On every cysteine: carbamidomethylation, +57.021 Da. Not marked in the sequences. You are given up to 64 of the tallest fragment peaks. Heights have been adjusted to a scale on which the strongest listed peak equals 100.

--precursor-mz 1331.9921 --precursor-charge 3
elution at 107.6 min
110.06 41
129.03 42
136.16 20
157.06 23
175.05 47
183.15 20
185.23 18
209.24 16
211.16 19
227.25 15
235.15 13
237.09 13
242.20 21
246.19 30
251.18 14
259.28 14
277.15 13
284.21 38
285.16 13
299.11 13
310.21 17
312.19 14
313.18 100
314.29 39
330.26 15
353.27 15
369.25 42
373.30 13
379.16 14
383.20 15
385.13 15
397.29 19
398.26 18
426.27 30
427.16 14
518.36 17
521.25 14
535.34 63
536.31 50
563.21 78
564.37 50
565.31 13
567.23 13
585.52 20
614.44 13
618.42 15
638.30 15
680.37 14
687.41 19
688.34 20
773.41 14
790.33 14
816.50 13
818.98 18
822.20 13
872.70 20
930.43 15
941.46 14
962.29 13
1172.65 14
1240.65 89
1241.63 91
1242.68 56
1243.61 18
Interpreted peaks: 175.05 = y1 +R, 246.19 = y2 +A, 687.41 = y6, 816.50 = y7 +E, 1240.65 = y11, 185.23 = b2 +AI, 313.18 = b3 +Q, 426.27 = b4 +L, 563.21 = b5 +H, 773.41 = b7 +PL, 535.34 = a5, 110.06 = imm H, 136.16 = imm Y
Sequences that fit:
1. AIQLHPLVCAAYNADFDGDQM[+15.9949]AVHVPLTLEAQLEAR via the M+1 peak (confidence 25%)
2. AIQLHPLVCAAYNADFDGDQ[+0.9840]M[+15.9949]AVHVPLTLEAQLEAR (confidence 25%)
3. AIQLHPLVCAAYNADFDGDQM[+15.9949]AVHVPLTLEAQ[+0.9840]LEAR (confidence 15%)
4. AIQLHPLVCAAYN[+0.9840]ADFDGDQM[+15.9949]AVHVPLTLEAQLEAR (confidence 10%)
5. something else (confidence 25%)

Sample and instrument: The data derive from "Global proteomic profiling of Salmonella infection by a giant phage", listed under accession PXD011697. The biological material was derived from Salmonella phage SPN3US. Conditions of this sample: material: cells; medium: M9CA medium with glucose. Cleaved with trypsin. The mass spectrometer used for acquisition was Orbitrap Fusion Lumos. MS2 resolution: low (0.5 m/z tolerance).